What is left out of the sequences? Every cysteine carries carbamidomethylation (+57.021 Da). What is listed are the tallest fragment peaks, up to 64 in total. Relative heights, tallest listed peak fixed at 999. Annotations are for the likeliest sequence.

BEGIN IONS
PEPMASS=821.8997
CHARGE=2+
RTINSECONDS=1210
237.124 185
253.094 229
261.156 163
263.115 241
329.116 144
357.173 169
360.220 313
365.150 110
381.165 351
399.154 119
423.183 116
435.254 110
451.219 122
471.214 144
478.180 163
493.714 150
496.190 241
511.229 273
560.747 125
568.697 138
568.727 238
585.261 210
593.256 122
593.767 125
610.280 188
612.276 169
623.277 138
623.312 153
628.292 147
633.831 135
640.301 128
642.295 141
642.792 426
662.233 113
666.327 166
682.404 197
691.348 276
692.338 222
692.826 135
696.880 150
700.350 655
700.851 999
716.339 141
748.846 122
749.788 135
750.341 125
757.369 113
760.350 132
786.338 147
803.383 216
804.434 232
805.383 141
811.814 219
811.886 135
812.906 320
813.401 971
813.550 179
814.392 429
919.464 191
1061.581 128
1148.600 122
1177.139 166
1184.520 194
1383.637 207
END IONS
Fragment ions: 261.16: y2 +NK, 360.22: y3 +V, 700.35: y12^2, 381.17: b3 +GWH, 496.19: b4 +D, 511.23: b9^2, 1184.52: b10 +Y, 642.30: b11^2 +V, 748.85: b13^2 +VN, 623.31: y11-NH3^2, 691.35: y12-H2O^2, 478.18: b4-H2O, 812.91: p-H2O^2, 813.40: p-NH3^2, 700.85: y12^2 13C
Potential peptides:
1) GWHDSISHTYVVNK (0.70)
2) GWHDSLSHTYVVNK (0.30)
Measured neutral mass: 1641.785 Da

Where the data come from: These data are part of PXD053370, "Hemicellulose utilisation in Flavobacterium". The sample under study is from Flavobacterium sp. F52. The sample: strain: DSM2064 (UW101); material: whole cells; medium: minimal A medium with xyloglucan. Proteolytic enzyme: trypsin. These spectra were measured on Orbitrap Fusion.